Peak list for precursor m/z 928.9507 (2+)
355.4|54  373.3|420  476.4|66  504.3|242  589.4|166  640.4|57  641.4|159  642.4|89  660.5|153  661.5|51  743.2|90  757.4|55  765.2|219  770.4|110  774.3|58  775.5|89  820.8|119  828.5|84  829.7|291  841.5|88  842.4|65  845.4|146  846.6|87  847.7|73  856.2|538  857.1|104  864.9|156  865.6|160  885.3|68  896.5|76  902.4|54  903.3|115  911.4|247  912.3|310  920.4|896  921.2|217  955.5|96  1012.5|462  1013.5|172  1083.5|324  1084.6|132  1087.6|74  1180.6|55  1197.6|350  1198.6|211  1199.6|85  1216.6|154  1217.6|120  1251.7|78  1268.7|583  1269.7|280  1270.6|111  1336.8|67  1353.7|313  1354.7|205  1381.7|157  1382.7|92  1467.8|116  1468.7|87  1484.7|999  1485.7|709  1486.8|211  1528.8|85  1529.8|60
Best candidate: AKEFIANAGNAEHMPEK
Certainty: near certain, 98%
Mods: none
Molecular formula: C80H125N23O26S
Theoretical neutral mass: 1855.8887 Da
Explained intensity: 75%
Bonds covered: 14 of 16
Order not shown by the fragments: A1-K2, P15-E16
Explained peaks: 373.3 y3, 504.3 y4, 641.4 y5, 770.4 y6, 841.5 y7, 955.5 y8, 1012.5 y9, 1083.5 y10, 1197.6 y11, 1268.7 y12, 1381.7 y13, 1528.8 y14, 829.7 y15²⁺, 476.4 b4, 589.4 b5, 660.5 b6, 845.4 b8, 902.4 b9, 1087.6 b11, 1216.6 b12, 1353.7 b13, 1484.7 b14, 856.2 b16²⁺, 1180.6 y11-NH3, 1251.7 y12-NH3, 757.4 b7-NH3, 828.5 b8-NH3, 1467.8 b14-NH3, 920.4 prec-H2O²⁺, 661.5 b6 iso1, 846.6 b8 iso1, 1013.5 y9 iso1, 1084.6 y10 iso1, 1217.6 b12 iso1, 1269.7 y12 iso1, 1354.7 b13 iso1, 1382.7 y13 iso1, 1468.7 b14-NH3 iso1, 1485.7 b14 iso1, 1529.8 y14 iso1

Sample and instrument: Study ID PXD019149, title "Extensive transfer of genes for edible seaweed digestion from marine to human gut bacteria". Species sampled: Bacteroides thetaiotaomicron. Digestion enzyme: trypsin. MS/MS on LTQ Orbitrap Classic, fragmentation by CID. MS2 resolution: low (0.5 m/z tolerance).